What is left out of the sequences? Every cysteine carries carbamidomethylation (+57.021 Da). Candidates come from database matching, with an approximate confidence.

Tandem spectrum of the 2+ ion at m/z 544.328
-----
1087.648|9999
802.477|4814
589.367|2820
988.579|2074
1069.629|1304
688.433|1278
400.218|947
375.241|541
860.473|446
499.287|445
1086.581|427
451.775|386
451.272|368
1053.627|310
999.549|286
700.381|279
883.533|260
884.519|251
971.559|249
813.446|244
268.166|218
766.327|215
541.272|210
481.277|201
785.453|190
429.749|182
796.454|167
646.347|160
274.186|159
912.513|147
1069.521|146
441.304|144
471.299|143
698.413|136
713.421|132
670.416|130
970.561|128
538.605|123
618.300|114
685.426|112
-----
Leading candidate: VSVNVK(+86.04)TVR (90%)
Chemical formula: C47H86N14O15
Theoretical neutral mass: 1086.6397 Da
Bonds covered: 7 of 8
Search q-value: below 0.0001
Organism: Mus musculus
Fragment matches:
268.166 → b3-H2O
274.186 → y2
400.218 → b4
451.272 → y7^2
451.775 → y7^2 13C
481.277 → b5-H2O
499.287 → b5
589.367 → y4
670.416 → y5-H2O
685.426 → a6
688.433 → y5
713.421 → b6
785.453 → y6-NH3
796.454 → b7-H2O
802.477 → y6
883.533 → y7-H2O
884.519 → y7-NH3
970.561 → y8-H2O
971.559 → y8-NH3
988.579 → y8
1087.648 → p

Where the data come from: The sample is from Mus musculus. The sample: material: kidney. Digested with trypsin. MS instrument: timsTOF Pro. Fragment m/z values are singly charged equivalents where a charge could be assigned, and as recorded otherwise.